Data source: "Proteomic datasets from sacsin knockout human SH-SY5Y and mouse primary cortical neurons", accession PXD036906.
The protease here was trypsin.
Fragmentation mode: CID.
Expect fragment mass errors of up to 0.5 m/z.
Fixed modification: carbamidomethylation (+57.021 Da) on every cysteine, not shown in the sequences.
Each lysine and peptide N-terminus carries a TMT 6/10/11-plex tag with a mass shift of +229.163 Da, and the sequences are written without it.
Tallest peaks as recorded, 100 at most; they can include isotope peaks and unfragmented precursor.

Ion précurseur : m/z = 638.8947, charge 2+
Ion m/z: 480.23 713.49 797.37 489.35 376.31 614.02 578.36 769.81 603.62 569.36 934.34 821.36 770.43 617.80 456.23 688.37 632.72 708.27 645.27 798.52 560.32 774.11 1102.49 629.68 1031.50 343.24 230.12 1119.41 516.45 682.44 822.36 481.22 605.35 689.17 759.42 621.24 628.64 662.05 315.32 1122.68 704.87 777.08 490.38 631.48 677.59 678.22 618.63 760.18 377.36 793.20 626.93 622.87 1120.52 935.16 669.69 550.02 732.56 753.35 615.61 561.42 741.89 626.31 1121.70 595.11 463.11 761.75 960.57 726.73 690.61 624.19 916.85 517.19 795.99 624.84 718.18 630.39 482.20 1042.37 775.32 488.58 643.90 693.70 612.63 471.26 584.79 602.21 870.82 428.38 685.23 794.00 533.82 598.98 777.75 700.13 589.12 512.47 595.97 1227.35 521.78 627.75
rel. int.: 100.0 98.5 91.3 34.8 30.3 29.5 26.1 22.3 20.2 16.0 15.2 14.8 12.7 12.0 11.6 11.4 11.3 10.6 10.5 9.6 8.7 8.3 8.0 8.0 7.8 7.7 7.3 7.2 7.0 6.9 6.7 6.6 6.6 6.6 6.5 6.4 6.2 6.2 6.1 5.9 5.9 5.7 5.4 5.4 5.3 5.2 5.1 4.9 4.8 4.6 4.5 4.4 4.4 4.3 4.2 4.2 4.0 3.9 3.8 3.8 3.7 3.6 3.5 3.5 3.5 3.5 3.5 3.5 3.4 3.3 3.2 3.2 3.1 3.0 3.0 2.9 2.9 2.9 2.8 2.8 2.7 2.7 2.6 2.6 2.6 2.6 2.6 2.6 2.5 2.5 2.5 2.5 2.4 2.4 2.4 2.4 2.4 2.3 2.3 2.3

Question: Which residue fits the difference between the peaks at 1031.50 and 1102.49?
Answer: The gap amounts to 70.99; the matching residue is alanine (A) at residue mass 71.04.

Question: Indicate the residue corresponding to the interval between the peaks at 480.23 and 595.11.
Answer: Observed 114.88, residue mass 115.03, matched to aspartate (D).

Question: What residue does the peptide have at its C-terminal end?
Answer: Arginine (R).

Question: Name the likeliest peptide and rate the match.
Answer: LLLIDYAAR
Probability: 99%

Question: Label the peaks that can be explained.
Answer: 480.23 y4; 595.11 y5 +D; 708.27 y6 +I; 821.36 y7 +L; 934.34 y8 +L; 343.24 b1 +L; 456.23 b2 +L; 569.36 b3 +L; 682.44 b4 +I; 797.37 b5 +D; 960.57 b6 +Y; 1031.50 b7 +A; 1102.49 b8 +A; 463.11 y4-NH3; 481.22 y4+i; 798.52 b5+i; 822.36 y7+i; 935.16 y8+i

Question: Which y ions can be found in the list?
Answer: y4, y5, y6, y7 and y8.

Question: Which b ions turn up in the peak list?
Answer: b1, b2, b3, b4, b5, b6, b7 and b8.

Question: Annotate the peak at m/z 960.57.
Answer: m/z 960.57 corresponds to b6, i.e. the first 6 residues (LLLIDY), charge 1+.

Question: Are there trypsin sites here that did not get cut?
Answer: Missed sites: 0.